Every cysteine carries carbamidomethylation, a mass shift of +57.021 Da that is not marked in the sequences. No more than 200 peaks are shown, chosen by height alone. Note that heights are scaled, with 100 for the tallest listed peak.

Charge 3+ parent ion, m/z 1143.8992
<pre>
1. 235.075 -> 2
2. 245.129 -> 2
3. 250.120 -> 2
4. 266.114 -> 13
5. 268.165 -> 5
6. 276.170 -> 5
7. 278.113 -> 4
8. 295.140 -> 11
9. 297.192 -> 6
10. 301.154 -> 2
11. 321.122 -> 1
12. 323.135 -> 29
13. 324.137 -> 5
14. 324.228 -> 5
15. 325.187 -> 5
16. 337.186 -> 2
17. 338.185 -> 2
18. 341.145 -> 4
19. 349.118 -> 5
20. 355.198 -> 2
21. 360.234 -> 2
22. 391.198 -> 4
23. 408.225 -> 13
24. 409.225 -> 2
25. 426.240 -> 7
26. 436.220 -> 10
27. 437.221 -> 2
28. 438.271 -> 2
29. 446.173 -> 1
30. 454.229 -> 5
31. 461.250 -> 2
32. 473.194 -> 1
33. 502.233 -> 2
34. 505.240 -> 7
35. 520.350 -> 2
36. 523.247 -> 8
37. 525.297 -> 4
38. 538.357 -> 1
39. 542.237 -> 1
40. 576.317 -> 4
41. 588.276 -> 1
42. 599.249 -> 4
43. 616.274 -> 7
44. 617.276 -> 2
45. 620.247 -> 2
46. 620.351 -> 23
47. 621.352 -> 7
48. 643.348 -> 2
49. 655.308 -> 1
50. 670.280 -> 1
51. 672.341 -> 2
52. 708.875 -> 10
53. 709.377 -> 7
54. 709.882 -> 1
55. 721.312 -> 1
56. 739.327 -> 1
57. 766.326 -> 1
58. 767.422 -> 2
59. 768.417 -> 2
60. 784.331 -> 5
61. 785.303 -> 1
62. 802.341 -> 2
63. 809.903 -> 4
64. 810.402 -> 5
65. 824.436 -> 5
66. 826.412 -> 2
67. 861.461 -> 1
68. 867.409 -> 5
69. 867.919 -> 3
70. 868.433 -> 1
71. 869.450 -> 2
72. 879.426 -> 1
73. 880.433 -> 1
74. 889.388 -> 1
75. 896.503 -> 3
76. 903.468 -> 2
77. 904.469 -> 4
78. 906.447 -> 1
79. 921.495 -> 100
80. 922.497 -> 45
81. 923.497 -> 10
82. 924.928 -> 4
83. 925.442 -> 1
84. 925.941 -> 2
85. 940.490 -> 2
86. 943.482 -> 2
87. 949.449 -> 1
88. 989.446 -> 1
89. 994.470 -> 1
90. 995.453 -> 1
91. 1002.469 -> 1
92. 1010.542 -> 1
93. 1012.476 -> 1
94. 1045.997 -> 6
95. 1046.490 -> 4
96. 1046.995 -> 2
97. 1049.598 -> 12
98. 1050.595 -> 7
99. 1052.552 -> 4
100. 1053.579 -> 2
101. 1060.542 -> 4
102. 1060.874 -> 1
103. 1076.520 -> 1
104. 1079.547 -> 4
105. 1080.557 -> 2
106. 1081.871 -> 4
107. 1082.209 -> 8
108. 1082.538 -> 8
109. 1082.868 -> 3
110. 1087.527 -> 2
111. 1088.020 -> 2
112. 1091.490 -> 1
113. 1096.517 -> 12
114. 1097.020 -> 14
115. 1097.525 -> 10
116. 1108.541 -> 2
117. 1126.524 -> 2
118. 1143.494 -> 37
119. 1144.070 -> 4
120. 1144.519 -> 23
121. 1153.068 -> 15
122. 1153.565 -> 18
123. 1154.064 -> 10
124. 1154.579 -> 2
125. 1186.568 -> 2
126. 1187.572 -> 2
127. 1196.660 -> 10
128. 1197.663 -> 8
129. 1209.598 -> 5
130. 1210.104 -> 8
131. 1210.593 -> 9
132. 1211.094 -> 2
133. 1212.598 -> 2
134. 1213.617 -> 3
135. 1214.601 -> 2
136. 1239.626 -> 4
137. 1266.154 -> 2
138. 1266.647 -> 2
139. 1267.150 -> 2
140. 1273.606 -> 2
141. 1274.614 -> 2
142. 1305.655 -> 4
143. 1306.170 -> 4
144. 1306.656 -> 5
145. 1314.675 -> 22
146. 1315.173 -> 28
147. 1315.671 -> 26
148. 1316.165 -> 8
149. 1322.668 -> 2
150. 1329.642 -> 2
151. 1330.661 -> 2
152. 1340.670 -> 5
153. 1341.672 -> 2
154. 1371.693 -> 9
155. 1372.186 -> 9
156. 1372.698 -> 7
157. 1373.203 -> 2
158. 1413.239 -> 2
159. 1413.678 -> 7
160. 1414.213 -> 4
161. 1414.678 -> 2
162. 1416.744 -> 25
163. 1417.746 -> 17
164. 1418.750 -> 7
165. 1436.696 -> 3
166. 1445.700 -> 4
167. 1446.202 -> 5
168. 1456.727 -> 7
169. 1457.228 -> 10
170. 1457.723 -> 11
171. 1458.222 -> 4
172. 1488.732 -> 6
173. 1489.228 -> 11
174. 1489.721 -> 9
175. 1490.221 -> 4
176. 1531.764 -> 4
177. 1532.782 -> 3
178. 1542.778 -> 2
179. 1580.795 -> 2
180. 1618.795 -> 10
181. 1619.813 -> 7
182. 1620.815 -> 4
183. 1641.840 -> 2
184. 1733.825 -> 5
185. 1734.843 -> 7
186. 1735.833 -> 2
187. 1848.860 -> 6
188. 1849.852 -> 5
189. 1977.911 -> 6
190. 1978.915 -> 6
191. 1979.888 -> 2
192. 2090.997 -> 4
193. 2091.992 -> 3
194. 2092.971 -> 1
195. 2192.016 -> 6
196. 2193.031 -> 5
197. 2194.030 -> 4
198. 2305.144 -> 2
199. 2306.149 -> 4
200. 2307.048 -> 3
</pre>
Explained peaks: 360.234 y3, 620.351 y5, 767.422 y6, 824.436 y7, 921.495 y8, 461.250 y8^2, 1049.598 y9, 525.297 y9^2, 1196.660 y10, 1416.744 y12, 708.875 y12^2, 1531.764 y13, 1618.795 y14, 809.903 y14^2, 1733.825 y15, 867.409 y15^2, 1848.860 y16, 924.928 y16^2, 1977.911 y17, 989.446 y17^2, 2090.997 y18, 1045.997 y18^2, 2192.016 y19, 1096.517 y19^2, 2305.144 y20, 1153.068 y20^2, 1209.598 y21^2, 1266.154 y22^2, 1314.675 y23^2, 1371.693 y24^2, 1488.732 y26^2, 1081.871 y29^3, 341.145 b4, 454.229 b5, 802.341 b8, 1012.476 b10, 904.469 y8-17, 1087.527 y19-18^2, 1305.655 y23-18^2, 1436.696 y25-17^2, 1456.727 y26-64^2, 266.114 b3-18, 323.135 b4-18, 436.220 b5-18, 523.247 b6-18, 670.280 b7-18, 784.331 b8-18, 785.303 b8-17, 994.470 b10-18, 995.453 b10-17, 1108.541 b11-17, 1322.668 b13-17, 1445.700 b27-17^2, 235.075 internal SM[Oxidation], 245.129 internal FP, 268.165 internal PGL, 276.170 internal FK, 324.228 internal PLL, 325.187 internal NPL, 349.118 internal SM[Oxidation]N, 355.198 internal PGLS, 438.271 internal NPLL, 446.173 internal SM[Oxidation]NP, 502.233 internal PGLSM[Oxidation], 538.357 internal PLLLT, 616.274 internal PGLSM[Oxidation]N, 324.137 b4-18+i, 437.221 b5-18+i, 617.276 internal PGLSM[Oxidation]N+i, 621.352 y5+i, 709.377 y12^2+i, 709.882 y12^2+2i, 810.402 y14^2+i, 922.497 y8+i, 923.497 y8+2i, 1046.490 y18^2+i, 1046.995 y18^2+2i, 1050.595 y9+i, 1082.209 y29^3+i, 1082.538 y29^3+2i, 1082.868 y29^3+3i, 1088.020 y19-18^2+i, 1097.020 y19^2+i, 1097.525 y19^2+2i, 1153.565 y20^2+i, 1154.064 y20^2+2i, 1197.663 y10+i, 1210.104 y21^2+i, 1266.647 y22^2+i, 1267.150 y22^2+2i, 1315.173 y23^2+i, 1315.671 y23^2+2i, 1316.165 y23^2+3i, 1372.186 y24^2+i, 1372.698 y24^2+2i, 1373.203 y24^2+3i, 1417.746 y12+i, 1418.750 y12+2i, 1446.202 b27-17^2+i, 1457.228 y26-64^2+i, 1457.723 y26-64^2+2i, 1458.222 y26-64^2+3i, 1489.228 y26^2+i, 1489.721 y26^2+2i, 1490.221 y26^2+3i, 1734.843 y15+i, 1735.833 y15+2i, 1849.852 y16+i, 1978.915 y17+i, 2091.992 y18+i, 2193.031 y19+i, 2194.030 y19+2i
Best hit: EGPGLSM[Oxidation]NPLLLTLEDDSDGYFKPGFPYKGR
Confidence: confident
Next best: n/a
Modifications: oxidation on M7; Elemental formula: C155H233N37O49S; Calculated monoisotopic mass: 3428.6599 Da; Precursor error: +4.6 ppm

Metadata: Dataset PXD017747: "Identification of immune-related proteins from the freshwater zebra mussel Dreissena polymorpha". The sample originates from Dreissena polymorpha. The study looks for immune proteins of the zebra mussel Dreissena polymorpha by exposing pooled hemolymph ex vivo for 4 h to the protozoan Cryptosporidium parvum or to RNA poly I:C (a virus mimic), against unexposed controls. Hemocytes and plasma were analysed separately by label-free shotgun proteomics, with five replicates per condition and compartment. Proteolysis was carried out with trypsin. The data come from Q Exactive HF.